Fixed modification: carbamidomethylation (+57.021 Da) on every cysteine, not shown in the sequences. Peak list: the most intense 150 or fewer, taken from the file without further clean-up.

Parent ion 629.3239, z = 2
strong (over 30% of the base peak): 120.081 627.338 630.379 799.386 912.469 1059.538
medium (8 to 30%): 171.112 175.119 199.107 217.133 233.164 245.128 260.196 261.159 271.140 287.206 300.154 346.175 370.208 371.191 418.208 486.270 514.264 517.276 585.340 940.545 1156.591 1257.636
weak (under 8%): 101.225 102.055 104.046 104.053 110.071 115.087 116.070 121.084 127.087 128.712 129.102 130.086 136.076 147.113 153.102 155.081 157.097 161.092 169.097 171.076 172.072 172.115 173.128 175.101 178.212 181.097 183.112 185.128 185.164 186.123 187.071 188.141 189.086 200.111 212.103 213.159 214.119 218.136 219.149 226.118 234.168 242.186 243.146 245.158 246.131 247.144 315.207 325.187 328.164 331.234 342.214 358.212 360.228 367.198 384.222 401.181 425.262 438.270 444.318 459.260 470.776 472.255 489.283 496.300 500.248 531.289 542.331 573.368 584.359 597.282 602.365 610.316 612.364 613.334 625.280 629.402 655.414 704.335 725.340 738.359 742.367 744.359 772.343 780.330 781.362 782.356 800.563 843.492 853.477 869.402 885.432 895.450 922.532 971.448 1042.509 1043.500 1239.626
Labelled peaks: y1 (175.12), y3 (425.26), y4 (496.30), y5 (627.34), y6 (742.37), y7 (799.39), y8 (912.47), y9 (1059.54), y10 (1156.59), b2 (199.11), b3 (346.18), b4 (459.26), y5-NH3 (610.32), y6-NH3 (725.34), y7-NH3 (782.36), y8-NH3 (895.45), y9-NH3 (1042.51), b2-H2O (181.10), b3-H2O (328.16), a2 (171.11), parent (1257.64), int. PF-CO (217.13), int. FL-CO (233.16), int. PF (245.13), int. FL (261.16), int. PFL (358.21), imm(M) (104.05), imm(H) (110.07), imm(F) (120.08), imm(F) 13C (121.08), a2 13C (172.12), b2 13C (200.11), int. PF-CO 13C (218.14), int. FL-CO 13C (234.17), int. PF 13C (246.13)
Top hit: TPFLGDMAHIR
Conf.: 0.99
Modified residues: none | Error: -0.3 ppm | Matched intensity: 55% | Observed mass: 1256.633 Da

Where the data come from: Proteolysis was carried out with trypsin. The data come from Orbitrap Fusion Lumos.